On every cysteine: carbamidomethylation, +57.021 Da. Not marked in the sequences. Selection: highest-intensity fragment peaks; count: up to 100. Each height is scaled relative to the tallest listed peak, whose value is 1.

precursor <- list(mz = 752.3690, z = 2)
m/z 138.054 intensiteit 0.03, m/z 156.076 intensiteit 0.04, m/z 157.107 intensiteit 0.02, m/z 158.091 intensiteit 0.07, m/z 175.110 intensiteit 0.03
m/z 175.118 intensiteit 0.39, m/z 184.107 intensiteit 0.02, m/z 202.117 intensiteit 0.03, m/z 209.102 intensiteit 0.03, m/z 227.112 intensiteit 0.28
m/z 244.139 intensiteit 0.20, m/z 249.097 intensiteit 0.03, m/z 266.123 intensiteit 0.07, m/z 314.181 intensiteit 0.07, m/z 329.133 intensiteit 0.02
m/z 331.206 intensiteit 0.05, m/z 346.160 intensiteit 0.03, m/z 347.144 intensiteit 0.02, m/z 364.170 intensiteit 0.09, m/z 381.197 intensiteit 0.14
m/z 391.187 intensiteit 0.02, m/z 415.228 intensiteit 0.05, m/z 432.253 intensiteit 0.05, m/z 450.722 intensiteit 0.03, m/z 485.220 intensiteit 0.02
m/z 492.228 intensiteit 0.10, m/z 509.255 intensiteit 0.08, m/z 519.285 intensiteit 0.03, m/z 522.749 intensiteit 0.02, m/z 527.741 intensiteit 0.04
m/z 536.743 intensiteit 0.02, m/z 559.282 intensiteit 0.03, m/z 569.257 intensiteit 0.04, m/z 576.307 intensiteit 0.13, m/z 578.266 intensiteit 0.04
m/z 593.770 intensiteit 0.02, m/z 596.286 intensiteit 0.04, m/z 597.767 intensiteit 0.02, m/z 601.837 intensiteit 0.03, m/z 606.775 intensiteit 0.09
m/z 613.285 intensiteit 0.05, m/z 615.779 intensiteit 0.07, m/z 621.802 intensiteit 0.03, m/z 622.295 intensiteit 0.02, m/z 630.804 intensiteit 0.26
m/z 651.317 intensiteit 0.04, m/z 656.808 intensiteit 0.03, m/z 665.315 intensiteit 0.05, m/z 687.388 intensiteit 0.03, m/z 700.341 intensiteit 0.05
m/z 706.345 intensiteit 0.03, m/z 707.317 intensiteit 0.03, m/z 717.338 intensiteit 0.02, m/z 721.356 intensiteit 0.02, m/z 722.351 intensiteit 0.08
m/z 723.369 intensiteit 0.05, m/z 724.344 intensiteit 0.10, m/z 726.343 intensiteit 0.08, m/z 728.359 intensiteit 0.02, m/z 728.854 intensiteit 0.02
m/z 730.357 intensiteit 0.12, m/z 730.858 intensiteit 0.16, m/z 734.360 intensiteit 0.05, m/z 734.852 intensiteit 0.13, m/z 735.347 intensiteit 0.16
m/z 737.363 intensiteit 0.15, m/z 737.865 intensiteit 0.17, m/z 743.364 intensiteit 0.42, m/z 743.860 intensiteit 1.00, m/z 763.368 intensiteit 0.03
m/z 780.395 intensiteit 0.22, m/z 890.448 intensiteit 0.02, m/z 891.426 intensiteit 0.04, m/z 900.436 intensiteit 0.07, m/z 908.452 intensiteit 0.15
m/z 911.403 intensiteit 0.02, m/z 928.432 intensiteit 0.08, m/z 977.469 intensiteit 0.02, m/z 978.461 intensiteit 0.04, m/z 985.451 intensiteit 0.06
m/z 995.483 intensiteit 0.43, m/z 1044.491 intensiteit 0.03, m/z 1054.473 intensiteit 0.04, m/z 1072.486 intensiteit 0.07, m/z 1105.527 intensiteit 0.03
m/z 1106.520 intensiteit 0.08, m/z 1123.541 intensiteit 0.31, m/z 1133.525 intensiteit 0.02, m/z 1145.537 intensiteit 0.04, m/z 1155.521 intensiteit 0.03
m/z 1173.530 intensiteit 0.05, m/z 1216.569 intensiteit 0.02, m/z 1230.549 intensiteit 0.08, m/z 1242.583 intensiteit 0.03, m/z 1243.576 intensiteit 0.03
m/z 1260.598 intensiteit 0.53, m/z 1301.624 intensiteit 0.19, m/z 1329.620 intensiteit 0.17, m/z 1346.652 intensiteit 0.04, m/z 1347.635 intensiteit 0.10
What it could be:
  SRHQSQGFGSTGVR - 99%
Monoisotopic mass: 1502.7338 Da
Precursor error: -6.9 ppm
Intensity explained: 78%
Cleavages seen: 12 of 13
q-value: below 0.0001
Source protein: Candidate deacetylase Carbohydrate esterase family 14 (Fjoh_2961, A5FFN5)
Position in protein: 254-267
Organism: Flavobacterium johnsoniae
Measured neutral mass: 1502.723 Da
Residues the ladder does not order: S1-R2
Explained peaks: y1 at 175.12, y3 at 331.21, y4 at 432.25, y5 at 519.29, y6 at 576.31, y7 at 723.37, y8 at 780.40, y9 at 908.45, y10 at 995.48, y11 at 1123.54, y12 at 1260.60, y12++ at 630.80, b2 at 244.14, b3 at 381.20, b4 at 509.26, b5 at 596.29, b6 at 724.34, b7++ at 391.19, b8 at 928.43, b9 at 985.45, b10 at 1072.49, b10++ at 536.74, b11 at 1173.53, b12 at 1230.55, b12++ at 615.78, b13 at 1329.62, b13++ at 665.32, y1-H2O at 157.11, y1-NH3 at 158.09, y3-NH3 at 314.18, y4-NH3 at 415.23, y6-NH3 at 559.28, y9-H2O at 890.45, y9-NH3 at 891.43, y10-H2O at 977.47, y10-NH3 at 978.46, y11-H2O at 1105.53, y11-NH3 at 1106.52, y12-H2O at 1242.58, y12-NH3 at 1243.58, y12-H2O++ at 621.80, y12-NH3++ at 622.30, y13-NH3++ at 700.34, b2-NH3 at 227.11, b3-NH3 at 364.17, b4-NH3 at 492.23, b6-NH3 at 707.32, b8-NH3 at 911.40, b10-H2O at 1054.47, b10-H2O++ at 527.74, b11-H2O at 1155.52, b11-H2O++ at 578.27, b12-H2O++ at 606.78, a8 at 900.44, a10 at 1044.49, a11 at 1145.54, a13 at 1301.62, p-H2O++ at 743.36, p-NH3++ at 743.86, int HQ at 266.12

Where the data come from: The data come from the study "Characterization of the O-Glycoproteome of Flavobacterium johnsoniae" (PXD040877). The analysed material came from Flavobacterium johnsoniae UW101. Sample conditions: strain: UW101; material: soluble fraction; extract: SDS-PAGE gel bands, trypsin digest. The digesting enzyme was trypsin. Acquisition was done on Orbitrap Fusion Lumos.